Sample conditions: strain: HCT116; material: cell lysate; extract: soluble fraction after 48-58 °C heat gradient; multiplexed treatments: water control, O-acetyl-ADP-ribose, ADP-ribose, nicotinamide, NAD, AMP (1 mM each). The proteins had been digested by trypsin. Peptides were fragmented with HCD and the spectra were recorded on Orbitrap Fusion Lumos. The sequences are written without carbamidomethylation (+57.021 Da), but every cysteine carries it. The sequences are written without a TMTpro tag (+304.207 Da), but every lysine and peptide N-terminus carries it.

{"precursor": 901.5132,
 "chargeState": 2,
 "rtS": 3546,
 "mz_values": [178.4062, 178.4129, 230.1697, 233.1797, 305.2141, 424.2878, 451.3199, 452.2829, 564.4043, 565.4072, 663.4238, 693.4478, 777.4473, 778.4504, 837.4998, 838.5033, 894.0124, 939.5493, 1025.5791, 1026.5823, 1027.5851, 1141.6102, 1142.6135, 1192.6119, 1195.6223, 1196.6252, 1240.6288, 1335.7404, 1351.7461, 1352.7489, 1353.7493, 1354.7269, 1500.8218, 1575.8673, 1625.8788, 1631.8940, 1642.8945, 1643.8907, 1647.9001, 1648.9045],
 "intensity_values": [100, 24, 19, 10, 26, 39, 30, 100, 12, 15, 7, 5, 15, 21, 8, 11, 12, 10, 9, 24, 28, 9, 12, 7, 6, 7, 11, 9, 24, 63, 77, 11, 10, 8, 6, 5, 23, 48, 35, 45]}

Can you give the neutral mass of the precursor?
That works out to 1801.012 Da: (m/z − 1.00728) × 2.

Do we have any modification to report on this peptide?
No.

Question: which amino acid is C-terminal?
K (lysine).

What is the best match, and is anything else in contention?
FPLDSTGSELK
Confidence: 99%

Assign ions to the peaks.
tag ion 305.2141, a1 424.2878, y1 451.3199, b1 452.2829, y2 564.4043, y3 693.4478, b4 777.4473, y5 837.4998, y7 1025.5791

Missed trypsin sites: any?
None were missed.